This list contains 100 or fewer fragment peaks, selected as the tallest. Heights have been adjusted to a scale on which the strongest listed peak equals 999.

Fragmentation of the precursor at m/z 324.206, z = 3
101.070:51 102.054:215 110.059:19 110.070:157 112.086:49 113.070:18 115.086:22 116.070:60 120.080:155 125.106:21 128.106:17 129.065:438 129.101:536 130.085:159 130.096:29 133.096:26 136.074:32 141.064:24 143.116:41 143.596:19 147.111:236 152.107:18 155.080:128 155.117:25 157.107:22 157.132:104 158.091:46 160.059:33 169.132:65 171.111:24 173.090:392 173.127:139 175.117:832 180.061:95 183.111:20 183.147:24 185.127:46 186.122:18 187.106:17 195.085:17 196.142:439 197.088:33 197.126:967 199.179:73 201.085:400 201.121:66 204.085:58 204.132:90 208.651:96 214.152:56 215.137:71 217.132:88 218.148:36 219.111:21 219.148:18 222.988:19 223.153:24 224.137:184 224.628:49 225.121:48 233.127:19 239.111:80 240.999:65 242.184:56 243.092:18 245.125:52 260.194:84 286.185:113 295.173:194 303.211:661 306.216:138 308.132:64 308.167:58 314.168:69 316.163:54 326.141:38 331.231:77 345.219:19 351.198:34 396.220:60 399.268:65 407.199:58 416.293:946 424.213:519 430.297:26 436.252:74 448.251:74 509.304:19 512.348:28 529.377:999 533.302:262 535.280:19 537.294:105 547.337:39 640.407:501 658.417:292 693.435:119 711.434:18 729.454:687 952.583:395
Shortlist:
* QIAEILKR (99%)
Share of listed intensity explained: 54% | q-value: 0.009
Peak annotations: 101.070 -> a1, 102.054 -> immonium E, 112.086 -> immonium R-NH3, 143.596 -> y2-NH3++, 152.107 -> y2++, 157.107 -> y1-H2O, 157.132 -> IA-CO internal, 158.091 -> y1-NH3, 173.090 -> AE-CO internal, 175.117 -> y1, 185.127 -> IA internal, 201.085 -> AE internal, 208.651 -> y3++, 214.152 -> a2, 224.137 -> b2-H2O, 225.121 -> b2-NH3, 242.184 -> LK internal, 286.185 -> y2-NH3, 295.173 -> b3-H2O, 303.211 -> y2, 314.168 -> IAE internal, 399.268 -> y3-NH3, 416.293 -> y3, 424.213 -> b4-H2O, 512.348 -> y4-NH3, 529.377 -> y4, 537.294 -> b5-H2O, 640.407 -> y5-H2O, 658.417 -> y5, 729.454 -> y6

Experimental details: Proteolysis was carried out with trypsin. Spectra were acquired on Q Exactive. Fragment peaks have been charge-reduced to 1+ wherever their charge could be determined.